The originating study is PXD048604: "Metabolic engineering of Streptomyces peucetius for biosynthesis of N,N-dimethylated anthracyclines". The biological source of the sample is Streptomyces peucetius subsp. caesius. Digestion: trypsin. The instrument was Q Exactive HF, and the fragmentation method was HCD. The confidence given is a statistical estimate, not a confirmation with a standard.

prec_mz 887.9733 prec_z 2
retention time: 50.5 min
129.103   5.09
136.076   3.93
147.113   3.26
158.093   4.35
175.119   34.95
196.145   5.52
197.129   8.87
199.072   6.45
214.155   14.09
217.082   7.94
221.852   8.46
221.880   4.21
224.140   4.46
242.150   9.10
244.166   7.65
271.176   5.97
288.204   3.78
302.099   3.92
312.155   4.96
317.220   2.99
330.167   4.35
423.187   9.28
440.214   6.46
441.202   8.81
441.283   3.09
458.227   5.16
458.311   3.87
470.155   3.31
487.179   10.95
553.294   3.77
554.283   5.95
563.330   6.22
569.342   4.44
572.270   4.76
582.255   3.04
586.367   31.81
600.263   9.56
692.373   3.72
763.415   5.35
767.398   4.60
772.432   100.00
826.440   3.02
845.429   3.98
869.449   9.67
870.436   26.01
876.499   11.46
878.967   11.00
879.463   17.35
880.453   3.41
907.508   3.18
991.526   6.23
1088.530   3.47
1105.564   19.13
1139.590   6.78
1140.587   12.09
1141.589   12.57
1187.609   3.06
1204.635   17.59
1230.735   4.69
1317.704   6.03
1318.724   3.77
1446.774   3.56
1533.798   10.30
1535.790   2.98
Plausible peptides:
* QLSEIVNDLAERYPK [99%]
Modified residues: none; Molecular formula: C78H127N21O26; Precursor mass error: +3.3 ppm; Explained intensity: 37%; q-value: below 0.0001; Protein match: DNA-directed RNA polymerase subunit beta' (rpoC, A0ABY6I9X6); Location: 687-701; Taxon: Streptomyces peucetius
Peak identities:
mz,ion
1105.564,y9
1204.635,y10
879.463,precursor-17^2+
214.155,a2
876.499,y7
878.967,precursor-18^2+
1533.798,y13
242.150,b2
441.202,b4-17
244.166,y2
440.214,b4-18
991.526,y8
563.330,y4
1317.704,y11
554.283,b5-17
763.415,y6
458.227,b4
129.103,y1-18
312.155,b3-17
767.398,y13^2+
224.140,b2-18
330.167,internal LSE
136.076,immonium Y
553.294,y9^2+
692.373,y5
1446.774,y12
1088.530,y9-17
147.113,y1
1187.609,y10-17